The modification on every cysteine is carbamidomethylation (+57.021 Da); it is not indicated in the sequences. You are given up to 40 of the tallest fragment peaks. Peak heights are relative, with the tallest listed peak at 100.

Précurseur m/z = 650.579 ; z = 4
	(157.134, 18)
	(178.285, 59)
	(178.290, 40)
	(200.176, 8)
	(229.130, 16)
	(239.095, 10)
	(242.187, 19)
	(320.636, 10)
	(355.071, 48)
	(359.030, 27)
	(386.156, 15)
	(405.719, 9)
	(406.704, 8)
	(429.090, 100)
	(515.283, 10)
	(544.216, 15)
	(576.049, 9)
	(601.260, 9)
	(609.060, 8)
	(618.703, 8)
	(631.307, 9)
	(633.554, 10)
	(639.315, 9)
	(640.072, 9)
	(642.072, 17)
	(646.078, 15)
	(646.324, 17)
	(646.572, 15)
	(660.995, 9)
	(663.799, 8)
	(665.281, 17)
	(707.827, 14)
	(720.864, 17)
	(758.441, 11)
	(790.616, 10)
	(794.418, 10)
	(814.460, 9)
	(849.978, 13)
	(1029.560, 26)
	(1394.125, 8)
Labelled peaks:
m/z 1029.560: y11
m/z 515.283: y11²⁺
m/z 320.636: b5²⁺
m/z 386.156: b6²⁺
m/z 544.216: b9²⁺
m/z 665.281: b11²⁺
m/z 646.078: precursor-H2O⁴⁺
m/z 646.324: precursor-NH3⁴⁺
m/z 646.572: precursor-NH3⁴⁺+i
Potential peptides:
  CREHGMMANIEIKPTTGTGPLTGK [tentative, 60%]
  something unlisted [tentative, 40%]
Measured neutral mass: 2598.287 Da

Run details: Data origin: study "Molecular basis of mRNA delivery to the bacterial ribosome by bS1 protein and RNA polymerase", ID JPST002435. Sample species: Escherichia coli. The sample: fraction: peptide SEC fraction 7. Proteins were digested with trypsin. Precursors were fragmented using HCD; instrument: Orbitrap Fusion Lumos.